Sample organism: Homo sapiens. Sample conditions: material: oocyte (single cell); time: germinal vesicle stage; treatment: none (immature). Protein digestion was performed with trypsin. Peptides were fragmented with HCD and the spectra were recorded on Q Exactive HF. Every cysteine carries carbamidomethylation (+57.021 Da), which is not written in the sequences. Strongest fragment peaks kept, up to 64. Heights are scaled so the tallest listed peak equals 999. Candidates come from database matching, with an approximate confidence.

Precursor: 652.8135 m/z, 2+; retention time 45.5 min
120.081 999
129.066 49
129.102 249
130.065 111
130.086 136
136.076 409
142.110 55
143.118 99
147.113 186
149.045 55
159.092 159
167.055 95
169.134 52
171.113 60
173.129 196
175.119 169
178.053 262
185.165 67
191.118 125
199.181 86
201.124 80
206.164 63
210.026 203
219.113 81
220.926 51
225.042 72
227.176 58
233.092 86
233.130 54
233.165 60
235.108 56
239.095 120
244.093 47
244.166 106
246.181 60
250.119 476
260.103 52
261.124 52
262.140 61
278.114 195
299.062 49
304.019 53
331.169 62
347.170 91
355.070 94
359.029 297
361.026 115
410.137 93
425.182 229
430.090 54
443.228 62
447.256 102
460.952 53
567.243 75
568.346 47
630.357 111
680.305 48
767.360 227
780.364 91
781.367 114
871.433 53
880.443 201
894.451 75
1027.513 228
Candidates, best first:
* NYFLLSSSMDK, high
Modifications: none; Elemental formula: C58H89N13O19S; Calculated monoisotopic mass: 1303.6118 Da; Bonds covered: 6 of 10; From protein: WD repeat-containing protein 44 (WDR44, Q5JSH3); Species: Homo sapiens; Precursor neutral mass: 1303.612 Da; Order not fixed by the main ion series: N1-Y2, L5-S6, S7-M9
What each peak is: y(1) at 147.113; y(2) at 262.140; y(5) at 567.243; y(7) at 767.360; y(8) at 880.443; y(9) at 1027.513; b(2) at 278.114; b(3) at 425.182; y(1)-H2O at 129.102; y(1)-NH3 at 130.086; b(2)-H2O at 260.103; a(2) at 250.119; LS-CO internal at 173.129; LL-CO internal at 199.181; LS internal at 201.124; LL internal at 227.176; immonium F at 120.081; immonium Y at 136.076